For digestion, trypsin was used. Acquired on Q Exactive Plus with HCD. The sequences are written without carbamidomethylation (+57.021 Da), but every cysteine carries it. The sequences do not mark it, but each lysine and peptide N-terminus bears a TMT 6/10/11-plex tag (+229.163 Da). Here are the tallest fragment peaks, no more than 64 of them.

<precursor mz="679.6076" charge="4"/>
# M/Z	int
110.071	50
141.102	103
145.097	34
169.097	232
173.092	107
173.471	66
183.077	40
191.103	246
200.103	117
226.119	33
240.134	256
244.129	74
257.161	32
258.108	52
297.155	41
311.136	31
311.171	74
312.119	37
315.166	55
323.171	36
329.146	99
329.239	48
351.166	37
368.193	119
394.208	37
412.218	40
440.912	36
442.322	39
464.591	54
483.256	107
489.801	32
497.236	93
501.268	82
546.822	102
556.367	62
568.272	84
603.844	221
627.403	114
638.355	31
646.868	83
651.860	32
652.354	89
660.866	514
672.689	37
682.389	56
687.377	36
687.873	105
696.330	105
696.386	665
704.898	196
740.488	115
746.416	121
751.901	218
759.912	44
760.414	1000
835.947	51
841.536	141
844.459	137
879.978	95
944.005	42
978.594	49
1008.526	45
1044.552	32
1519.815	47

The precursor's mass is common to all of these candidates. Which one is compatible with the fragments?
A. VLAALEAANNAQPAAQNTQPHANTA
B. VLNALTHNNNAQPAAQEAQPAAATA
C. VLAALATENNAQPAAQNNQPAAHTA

B fits best. Matched ions (b and y): 3 for A, 20 for B and 4 for C.

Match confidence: 99%
Identified fragments: 110.071 -> imm(H), 141.102 -> int PA-CO, 169.097 -> int PA, 173.092 -> y2-H2O, 191.103 -> y2, 200.103 -> int AQ, 226.119 -> int QP, 240.134 -> int PAA, 244.129 -> y3-H2O, 258.108 -> int QE, 297.155 -> int AQP, 311.136 -> int AQE-H2O, 311.171 -> int PAAA, 315.166 -> y4-H2O, 329.146 -> int AQE, 329.239 -> b1, 368.193 -> int AQPA, 412.218 -> int PAAAT, 442.322 -> b2, 483.256 -> y6-H2O, 489.801 -> b7 2+, 497.236 -> int PAAQE, 501.268 -> y6, 546.822 -> b8 2+, 556.367 -> b3, 568.272 -> int PAAQEA, 603.844 -> b9 2+, 627.403 -> b4, 651.860 -> b10-H2O 2+, 652.354 -> b10-NH3 2+, 660.866 -> b10 2+, 687.377 -> b11-H2O 2+, 687.873 -> b11-NH3 2+, 696.386 -> b11 2+, 740.488 -> b5, 751.901 -> b12-NH3 2+, 760.414 -> b12 2+, 835.947 -> b14-NH3 2+, 841.536 -> b6, 844.459 -> b14 2+, 879.978 -> b15 2+, 944.005 -> b16 2+, 978.594 -> b7, 1008.526 -> b17 2+, 1519.815 -> b12